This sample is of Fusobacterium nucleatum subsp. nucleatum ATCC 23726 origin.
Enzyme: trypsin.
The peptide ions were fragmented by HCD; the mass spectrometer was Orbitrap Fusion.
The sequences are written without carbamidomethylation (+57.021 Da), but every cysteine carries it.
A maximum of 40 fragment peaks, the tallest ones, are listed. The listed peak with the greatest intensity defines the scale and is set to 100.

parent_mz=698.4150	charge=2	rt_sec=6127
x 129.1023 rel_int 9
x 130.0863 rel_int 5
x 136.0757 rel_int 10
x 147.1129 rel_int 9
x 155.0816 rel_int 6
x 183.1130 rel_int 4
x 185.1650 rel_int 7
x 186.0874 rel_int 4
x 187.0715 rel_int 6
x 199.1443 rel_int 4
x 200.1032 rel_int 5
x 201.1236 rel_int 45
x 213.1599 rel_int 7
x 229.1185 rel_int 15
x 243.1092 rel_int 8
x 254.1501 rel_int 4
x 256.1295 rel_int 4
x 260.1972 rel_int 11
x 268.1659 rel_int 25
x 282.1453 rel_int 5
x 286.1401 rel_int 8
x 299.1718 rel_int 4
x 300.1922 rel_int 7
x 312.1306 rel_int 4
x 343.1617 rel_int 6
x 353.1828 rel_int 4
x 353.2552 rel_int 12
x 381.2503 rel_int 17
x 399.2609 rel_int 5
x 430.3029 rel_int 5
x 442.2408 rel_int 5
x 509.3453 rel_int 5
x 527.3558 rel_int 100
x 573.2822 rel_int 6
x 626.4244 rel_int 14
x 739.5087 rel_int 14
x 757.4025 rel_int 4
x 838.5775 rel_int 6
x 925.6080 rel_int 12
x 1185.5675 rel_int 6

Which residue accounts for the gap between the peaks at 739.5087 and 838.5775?
A difference of 99.0688 is observed; it matches valine (V), residue mass 99.0684.

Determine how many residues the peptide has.
Residue count: 14.

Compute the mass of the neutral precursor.
In daltons, 1394.815, from (m/z − 1.00728) × 2.

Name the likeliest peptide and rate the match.
DLGGQSVLVPGLLK
Chance of being right: 99%
Could also be: -

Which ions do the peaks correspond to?
y5: 527.3558
a2: 201.1236
int. PGL: 268.1659
int. PGLL: 381.2503
b2: 229.1185
y6: 626.4244
y7: 739.5087
y9: 925.6080
y2: 260.1972
y1-H2O: 129.1023
y1: 147.1129
b3: 286.1401
int. GGQ: 243.1092
int. VL-CO: 185.1650
int. SVL: 300.1922
int. VL: 213.1599
y8: 838.5775
b4: 343.1617
int. PG: 155.0816
int. SVLV: 399.2609
y1-NH3: 130.0863
y4: 430.3029
int. VPG: 254.1501
int. GQ: 186.0874
Likely interfering peptide: EGLAQVVLVGNQEAIMHSAK (3+), giving b2 187.0715, y4 442.2408, y5 573.2822, y7 757.4025, y11 1185.5675